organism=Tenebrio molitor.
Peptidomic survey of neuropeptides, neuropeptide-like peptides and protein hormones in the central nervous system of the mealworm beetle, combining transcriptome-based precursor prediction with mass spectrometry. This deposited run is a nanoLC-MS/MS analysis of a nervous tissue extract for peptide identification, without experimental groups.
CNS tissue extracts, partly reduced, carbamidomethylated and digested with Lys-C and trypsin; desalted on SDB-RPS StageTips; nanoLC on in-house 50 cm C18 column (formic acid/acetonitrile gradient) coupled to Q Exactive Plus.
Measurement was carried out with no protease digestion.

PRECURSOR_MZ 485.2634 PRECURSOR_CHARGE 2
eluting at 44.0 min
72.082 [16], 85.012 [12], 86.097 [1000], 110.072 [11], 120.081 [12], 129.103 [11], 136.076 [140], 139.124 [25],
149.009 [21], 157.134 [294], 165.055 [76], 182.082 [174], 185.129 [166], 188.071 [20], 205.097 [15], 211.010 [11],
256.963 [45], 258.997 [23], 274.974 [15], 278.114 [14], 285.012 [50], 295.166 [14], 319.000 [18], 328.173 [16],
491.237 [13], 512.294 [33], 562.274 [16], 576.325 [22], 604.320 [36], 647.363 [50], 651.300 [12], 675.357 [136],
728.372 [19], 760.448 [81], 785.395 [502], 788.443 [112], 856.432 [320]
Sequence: LAGNRYIY
Match confidence: 99%
Alternative assignments: n/a
Mods: none | Formula: C45H68N12O12 | Calculated mass: 968.5080 Da | Error: +4.4 ppm | From protein: Eukaryotic initiation factor 4A (GEV33_013631, A0A8J6H6T5) | Location: 1230-1237 | Organism: Tenebrio molitor
Annotation:
86.097: imm L/I
136.076: imm Y
157.134: a2
182.082: y1
185.129: b2
295.166: y2
328.173: internal-GNR
491.237: internal-GNRY
512.294: b5
647.363: a6
675.357: b6
728.372: y5
760.448: a7
785.395: y6
788.443: b7
856.432: y7